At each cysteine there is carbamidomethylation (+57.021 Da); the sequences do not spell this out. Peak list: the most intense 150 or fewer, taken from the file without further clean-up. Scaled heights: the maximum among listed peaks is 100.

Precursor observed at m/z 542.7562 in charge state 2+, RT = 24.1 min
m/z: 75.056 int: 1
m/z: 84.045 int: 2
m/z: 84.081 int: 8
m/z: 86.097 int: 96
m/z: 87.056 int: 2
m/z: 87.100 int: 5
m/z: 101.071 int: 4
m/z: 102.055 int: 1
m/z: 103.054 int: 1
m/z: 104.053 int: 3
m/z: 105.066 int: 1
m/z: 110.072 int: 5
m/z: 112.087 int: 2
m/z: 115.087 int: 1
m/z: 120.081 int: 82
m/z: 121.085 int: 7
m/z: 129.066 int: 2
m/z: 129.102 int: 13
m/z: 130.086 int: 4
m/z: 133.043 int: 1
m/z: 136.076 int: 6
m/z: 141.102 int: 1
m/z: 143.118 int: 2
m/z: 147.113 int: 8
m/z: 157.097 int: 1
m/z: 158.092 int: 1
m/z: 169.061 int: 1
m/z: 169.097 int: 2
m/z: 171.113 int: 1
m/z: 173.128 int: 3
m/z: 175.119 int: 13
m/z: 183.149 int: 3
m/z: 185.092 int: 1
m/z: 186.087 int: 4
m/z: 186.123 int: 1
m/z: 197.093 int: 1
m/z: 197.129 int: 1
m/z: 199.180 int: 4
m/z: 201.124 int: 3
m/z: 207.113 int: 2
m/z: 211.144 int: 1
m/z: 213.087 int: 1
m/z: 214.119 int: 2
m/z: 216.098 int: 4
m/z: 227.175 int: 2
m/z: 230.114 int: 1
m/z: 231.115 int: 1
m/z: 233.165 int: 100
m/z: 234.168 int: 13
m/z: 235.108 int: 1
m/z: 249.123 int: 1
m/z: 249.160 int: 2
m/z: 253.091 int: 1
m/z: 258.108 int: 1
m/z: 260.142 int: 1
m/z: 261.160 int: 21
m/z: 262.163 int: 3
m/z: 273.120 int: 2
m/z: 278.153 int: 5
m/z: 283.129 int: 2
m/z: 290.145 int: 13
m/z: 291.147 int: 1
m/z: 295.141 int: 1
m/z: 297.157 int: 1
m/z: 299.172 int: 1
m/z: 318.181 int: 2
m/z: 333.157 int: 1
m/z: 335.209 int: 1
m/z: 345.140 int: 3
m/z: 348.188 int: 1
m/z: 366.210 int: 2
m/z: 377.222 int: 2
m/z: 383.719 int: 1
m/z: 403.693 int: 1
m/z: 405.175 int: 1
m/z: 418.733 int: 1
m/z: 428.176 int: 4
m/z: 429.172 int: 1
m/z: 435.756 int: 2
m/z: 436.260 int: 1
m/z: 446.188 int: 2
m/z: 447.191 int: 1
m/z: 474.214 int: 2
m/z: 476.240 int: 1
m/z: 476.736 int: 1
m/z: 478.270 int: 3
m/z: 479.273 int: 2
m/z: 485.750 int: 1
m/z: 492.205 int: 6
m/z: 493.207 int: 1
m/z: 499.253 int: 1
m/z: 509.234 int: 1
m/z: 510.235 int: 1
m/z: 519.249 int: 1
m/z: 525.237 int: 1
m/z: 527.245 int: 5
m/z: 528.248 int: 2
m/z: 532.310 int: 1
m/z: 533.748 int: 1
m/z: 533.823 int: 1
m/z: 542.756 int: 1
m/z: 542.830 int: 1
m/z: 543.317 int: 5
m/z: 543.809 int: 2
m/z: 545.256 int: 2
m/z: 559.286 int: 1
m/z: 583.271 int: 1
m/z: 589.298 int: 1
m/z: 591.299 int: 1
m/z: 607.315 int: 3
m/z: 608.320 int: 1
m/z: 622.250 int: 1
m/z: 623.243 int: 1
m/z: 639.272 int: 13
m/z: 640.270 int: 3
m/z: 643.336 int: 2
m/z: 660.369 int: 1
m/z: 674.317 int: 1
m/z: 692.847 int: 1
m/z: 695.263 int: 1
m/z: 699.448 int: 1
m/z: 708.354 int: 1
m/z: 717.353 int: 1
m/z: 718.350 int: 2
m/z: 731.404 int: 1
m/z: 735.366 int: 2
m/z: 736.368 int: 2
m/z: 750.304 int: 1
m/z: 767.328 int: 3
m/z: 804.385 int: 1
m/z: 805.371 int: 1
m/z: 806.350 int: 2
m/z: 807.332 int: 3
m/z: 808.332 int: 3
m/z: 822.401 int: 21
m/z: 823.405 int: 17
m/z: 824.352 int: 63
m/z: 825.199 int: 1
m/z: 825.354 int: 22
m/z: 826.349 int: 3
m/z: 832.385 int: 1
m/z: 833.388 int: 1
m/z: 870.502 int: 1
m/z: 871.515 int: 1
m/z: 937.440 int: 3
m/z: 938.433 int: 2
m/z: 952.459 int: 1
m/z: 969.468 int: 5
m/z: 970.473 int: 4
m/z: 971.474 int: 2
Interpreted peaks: 175.119 (y1 +R) | 290.145 (y2 +D) | 405.175 (y3 +D) | 492.205 (y4 +S) | 639.272 (y5 +F) | 767.328 (y6 +Q) | 824.352 (y7 +G) | 937.440 (y8 +I) | 261.160 (b2 +FI) | 318.181 (b3 +G) | 158.092 (y1-NH3) | 273.120 (y2-NH3) | 622.250 (y5-NH3) | 750.304 (y6-NH3) | 807.332 (y7-NH3) | 233.165 (a2) | 533.748 (precursor-H2O++) | 542.756 (precursor++) | 143.118 (internal IG-CO) | 171.113 (internal IG) | 186.087 (internal GQ) | 207.113 (internal FS-CO) | 235.108 (internal FS) | 299.172 (internal IGQ) | 333.157 (internal GQF) | 84.045 (immonium Q-NH3) | 86.097 (immonium L/I) | 101.071 (immonium Q) | 112.087 (immonium R-NH3) | 120.081 (immonium F) | 87.100 (immonium L/I isotope) | 121.085 (immonium F isotope) | 234.168 (a2 isotope) | 262.163 (b2 isotope) | 291.147 (y2 isotope) | 493.207 (y4 isotope) | 640.270 (y5 isotope) | 825.354 (y7 isotope)
Candidates: {"FIGQFSDDR": 0.99}
Formula: C48H69N13O16
Calculated monoisotopic mass: 1083.4985 Da
Precursor error: -0.6 ppm
Intensity explained: 68%
Cleavages seen: 8 of 8
Neutral mass: 1083.498 Da

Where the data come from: The specimen is from Homo sapiens. The sample: run type: fraction series; strain: MHCC97H; material: cells; health: hepatocellular carcinoma; method: Q Exactive, data-dependent LC-MS/MS; fraction: fraction 7. Fragmentation = HCD.